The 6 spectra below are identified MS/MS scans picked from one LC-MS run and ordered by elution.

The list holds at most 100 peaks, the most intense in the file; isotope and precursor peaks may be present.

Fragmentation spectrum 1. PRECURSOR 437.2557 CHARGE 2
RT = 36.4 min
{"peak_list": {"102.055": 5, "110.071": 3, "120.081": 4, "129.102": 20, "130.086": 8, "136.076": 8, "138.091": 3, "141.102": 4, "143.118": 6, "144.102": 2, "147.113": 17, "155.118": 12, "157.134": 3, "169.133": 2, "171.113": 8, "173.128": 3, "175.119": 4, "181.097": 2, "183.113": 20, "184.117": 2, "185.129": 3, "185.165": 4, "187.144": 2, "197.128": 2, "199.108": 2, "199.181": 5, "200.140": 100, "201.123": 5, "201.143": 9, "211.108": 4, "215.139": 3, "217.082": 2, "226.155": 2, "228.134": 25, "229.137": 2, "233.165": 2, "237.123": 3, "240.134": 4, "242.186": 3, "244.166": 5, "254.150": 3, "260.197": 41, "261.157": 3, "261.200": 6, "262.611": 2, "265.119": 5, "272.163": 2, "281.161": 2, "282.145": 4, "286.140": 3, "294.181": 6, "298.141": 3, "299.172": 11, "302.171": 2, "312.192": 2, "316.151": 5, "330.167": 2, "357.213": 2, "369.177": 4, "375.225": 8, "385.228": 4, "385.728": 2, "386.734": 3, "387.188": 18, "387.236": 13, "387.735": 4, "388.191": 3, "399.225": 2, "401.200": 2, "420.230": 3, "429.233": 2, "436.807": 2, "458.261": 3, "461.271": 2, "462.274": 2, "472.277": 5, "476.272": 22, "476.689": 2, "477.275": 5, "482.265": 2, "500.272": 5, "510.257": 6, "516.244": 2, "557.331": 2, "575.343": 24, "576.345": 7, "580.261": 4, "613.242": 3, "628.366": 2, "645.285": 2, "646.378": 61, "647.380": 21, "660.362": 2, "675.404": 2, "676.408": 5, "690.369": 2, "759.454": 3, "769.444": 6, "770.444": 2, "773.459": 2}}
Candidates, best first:
#1 NLAVTDIK (0.99)
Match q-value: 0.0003
Order not fixed by the main ion series: N1-L2
Matched peaks: 200.140 (a2) | 646.378 (y6) | 260.197 (y2) | 228.134 (b2) | 575.343 (y5) | 476.272 (y4) | 647.380 (y6 M+1) | 183.113 (VT-H2O internal) | 129.102 (y1-H2O) | 387.188 (AVTD internal) | 147.113 (y1) | 299.172 (b3) | 201.143 (a2 M+1) | 171.113 (AV internal) | 375.225 (y3) | 130.086 (y1-NH3) | 576.345 (y5 M+1) | 143.118 (AV-CO internal) | 261.200 (y2 M+1) | 316.151 (VTD internal) | 477.275 (y4 M+1) | 201.123 (VT internal) | 282.145 (b3-NH3) | 211.108 (b2-NH3) | 242.186 (y2-H2O) | 254.150 (AVT-H2O internal) | 157.134 (LA-CO internal) | 185.129 (LA internal) | 173.128 (VT-CO internal) | 458.261 (y4-H2O) | 388.191 (AVTD internal M+1) | 298.141 (VTD-H2O internal) | 229.137 (b2 M+1) | 357.213 (y3-H2O) | 557.331 (y5-H2O) | 281.161 (b3-H2O) | 429.233 (VTDI internal) | 330.167 (TDI internal) | 482.265 (b5-NH3) | 184.117 (VT-H2O internal M+1) | 272.163 (AVT internal) | 217.082 (TD internal) | 628.366 (y6-H2O)

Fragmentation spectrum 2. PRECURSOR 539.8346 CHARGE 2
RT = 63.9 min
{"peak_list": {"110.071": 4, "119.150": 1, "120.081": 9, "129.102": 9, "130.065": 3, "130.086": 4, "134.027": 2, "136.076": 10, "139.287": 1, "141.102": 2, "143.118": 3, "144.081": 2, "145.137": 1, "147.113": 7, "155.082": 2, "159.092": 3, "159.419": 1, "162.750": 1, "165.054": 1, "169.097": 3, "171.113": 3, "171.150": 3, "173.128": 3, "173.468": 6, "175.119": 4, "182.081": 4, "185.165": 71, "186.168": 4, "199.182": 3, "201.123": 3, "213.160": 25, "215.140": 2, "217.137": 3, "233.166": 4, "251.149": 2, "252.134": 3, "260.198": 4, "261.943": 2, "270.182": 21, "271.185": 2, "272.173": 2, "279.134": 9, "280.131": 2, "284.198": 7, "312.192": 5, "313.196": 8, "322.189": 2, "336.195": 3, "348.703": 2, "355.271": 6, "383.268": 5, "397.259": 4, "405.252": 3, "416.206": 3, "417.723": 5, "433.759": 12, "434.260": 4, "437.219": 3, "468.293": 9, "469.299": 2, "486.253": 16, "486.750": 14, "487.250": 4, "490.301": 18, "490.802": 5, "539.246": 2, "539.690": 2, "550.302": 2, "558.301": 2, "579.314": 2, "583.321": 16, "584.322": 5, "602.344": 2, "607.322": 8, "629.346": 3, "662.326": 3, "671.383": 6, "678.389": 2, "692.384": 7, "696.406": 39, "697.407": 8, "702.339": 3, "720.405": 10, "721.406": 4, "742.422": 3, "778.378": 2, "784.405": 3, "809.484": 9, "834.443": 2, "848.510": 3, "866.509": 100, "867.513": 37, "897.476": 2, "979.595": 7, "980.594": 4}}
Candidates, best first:
#1 VLGLLDAHLK (0.99)
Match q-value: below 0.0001
Order not fixed by the main ion series: none
Matched peaks: 866.509 (y8) | 185.165 (a2) | 696.406 (y6) | 867.513 (y8 M+1) | 213.160 (b2) | 270.182 (b3) | 490.301 (y9^2) | 583.321 (y5) | 433.759 (y8^2) | 129.102 (y1-H2O) | 809.484 (y7) | 468.293 (y4) | 697.407 (y6 M+1) | 147.113 (y1) | 284.198 (LGL internal) | 979.595 (y9) | 355.271 (a4) | 490.802 (y9^2 M+1) | 383.268 (b4) | 584.322 (y5 M+1) | 110.071 (immonium H) | 130.086 (y1-NH3) | 980.594 (y9 M+1) | 186.168 (a2 M+1) | 397.259 (y3) | 434.260 (y8^2 M+1) | 260.198 (y2) | 405.252 (y7^2) | 143.118 (LG-CO internal) | 171.113 (LG internal) | 348.703 (y6^2) | 678.389 (y6-H2O) | 322.189 (AHL internal) | 469.299 (y4 M+1) | 251.149 (HL internal) | 271.185 (b3 M+1)

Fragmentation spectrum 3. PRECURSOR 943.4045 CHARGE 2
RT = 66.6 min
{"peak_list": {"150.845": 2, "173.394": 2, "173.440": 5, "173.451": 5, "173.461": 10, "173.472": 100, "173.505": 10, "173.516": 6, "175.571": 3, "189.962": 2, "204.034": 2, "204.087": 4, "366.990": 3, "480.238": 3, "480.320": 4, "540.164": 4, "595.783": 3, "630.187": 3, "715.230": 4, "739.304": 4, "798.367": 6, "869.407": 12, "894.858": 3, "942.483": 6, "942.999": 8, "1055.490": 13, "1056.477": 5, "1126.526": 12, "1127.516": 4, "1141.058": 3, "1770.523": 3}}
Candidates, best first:
#1 GQC(+58.01)GENLAWASYDQTGK (0.90)
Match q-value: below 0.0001
Order not fixed by the main ion series: G1-L7, S11-K17
Matched peaks: 1055.490 (y9) | 1126.526 (y10) | 869.407 (y8) | 798.367 (y7) | 630.187 (b6-NH3)

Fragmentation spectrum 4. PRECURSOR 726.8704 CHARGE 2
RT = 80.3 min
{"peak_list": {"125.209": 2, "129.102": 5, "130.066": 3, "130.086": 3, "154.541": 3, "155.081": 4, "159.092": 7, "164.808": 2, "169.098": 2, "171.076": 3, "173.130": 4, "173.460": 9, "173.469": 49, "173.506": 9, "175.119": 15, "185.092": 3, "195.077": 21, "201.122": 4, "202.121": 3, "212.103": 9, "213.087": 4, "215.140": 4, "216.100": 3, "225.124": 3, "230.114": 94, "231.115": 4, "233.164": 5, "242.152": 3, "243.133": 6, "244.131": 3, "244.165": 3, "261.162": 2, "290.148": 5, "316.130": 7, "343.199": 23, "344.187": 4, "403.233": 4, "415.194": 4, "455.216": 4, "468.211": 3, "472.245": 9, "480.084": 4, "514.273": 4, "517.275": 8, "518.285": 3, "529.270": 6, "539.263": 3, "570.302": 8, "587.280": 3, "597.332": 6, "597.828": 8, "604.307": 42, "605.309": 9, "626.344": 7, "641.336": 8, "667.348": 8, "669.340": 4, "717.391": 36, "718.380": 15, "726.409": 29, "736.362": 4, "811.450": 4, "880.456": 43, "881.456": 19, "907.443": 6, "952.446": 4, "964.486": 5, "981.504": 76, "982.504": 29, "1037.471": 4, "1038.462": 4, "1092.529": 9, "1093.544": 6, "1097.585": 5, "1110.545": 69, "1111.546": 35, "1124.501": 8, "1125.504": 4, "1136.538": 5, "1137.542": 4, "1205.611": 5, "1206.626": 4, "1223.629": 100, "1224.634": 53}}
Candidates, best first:
#1 TQLETYISNLDR (0.99)
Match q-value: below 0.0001
Order not fixed by the main ion series: T1-Q2
Matched peaks: 1223.629 (y10) | 230.114 (b2) | 981.504 (y8) | 1110.545 (y9) | 1224.634 (y10 M+1) | 880.456 (y7) | 604.307 (y5) | 717.391 (y6) | 1111.546 (y9 M+1) | 982.504 (y8 M+1) | 343.199 (b3) | 881.456 (y7 M+1) | 175.119 (y1) | 212.103 (b2-H2O) | 605.309 (y5 M+1) | 472.245 (b4) | 1092.529 (y9-H2O) | 667.348 (y11-H2O^2) | 517.275 (y4) | 243.133 (LE internal) | 1205.611 (y10-H2O) | 964.486 (y8-NH3) | 290.148 (y2) | 215.140 (LE-CO internal) | 201.122 (IS internal) | 231.115 (b2 M+1) | 403.233 (y3) | 736.362 (b6) | 455.216 (b4-NH3) | 213.087 (b2-NH3) | 173.130 (IS-CO internal) | 202.121 (a2) | 587.280 (y5-NH3) | 242.152 (QL internal) | 225.124 (LE-H2O internal)

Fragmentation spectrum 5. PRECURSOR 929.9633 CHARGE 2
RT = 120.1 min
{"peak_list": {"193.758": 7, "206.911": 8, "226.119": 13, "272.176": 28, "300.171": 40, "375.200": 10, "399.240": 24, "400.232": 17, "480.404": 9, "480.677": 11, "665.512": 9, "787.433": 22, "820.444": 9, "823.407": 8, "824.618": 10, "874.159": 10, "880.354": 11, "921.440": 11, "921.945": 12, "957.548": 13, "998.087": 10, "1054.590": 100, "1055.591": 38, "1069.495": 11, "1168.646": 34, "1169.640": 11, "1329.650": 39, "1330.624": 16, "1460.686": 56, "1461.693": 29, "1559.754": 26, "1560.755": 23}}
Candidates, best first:
#1 WLVMC(+58.01)NPGLAEVIAER (0.99)
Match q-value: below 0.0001
Order not fixed by the main ion series: W1-L2, G8-L9, A10-I13, A14-R16
Matched peaks: 1054.590 (y10) | 1460.686 (y13) | 300.171 (b2) | 1329.650 (y12) | 1055.591 (y10 M+1) | 1168.646 (y11) | 1461.693 (y13 M+1) | 272.176 (a2) | 1559.754 (y14) | 399.240 (b3) | 1560.755 (y14 M+1) | 787.433 (y7) | 957.548 (y9) | 1169.640 (y11 M+1) | 375.200 (y3)

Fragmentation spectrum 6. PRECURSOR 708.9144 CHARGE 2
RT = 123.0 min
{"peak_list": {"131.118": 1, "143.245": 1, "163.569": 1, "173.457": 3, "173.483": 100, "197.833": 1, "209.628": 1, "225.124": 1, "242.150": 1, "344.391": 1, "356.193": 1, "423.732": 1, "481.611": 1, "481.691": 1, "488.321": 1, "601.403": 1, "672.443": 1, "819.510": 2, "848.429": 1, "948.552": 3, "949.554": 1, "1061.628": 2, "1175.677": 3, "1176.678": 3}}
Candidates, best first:
#1 LQNLEFALSLLR (0.90)
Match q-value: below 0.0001
Order not fixed by the main ion series: L1-Q2, S9-R12
Matched peaks: 1175.677 (y10) | 948.552 (y8) | 1176.678 (y10 M+1) | 819.510 (y7) | 1061.628 (y9) | 672.443 (y6) | 242.150 (b2) | 949.554 (y8 M+1) | 356.193 (b3) | 601.403 (y5) | 488.321 (y4) | 225.124 (b2-NH3)

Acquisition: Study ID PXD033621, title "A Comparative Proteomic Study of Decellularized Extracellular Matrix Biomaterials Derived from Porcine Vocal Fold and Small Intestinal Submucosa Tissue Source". The sample was sourced from Sus scrofa. Sample conditions: material: vocal fold; treatment: decellularized. For digestion, trypsin was used. Which instrument? Orbitrap Fusion.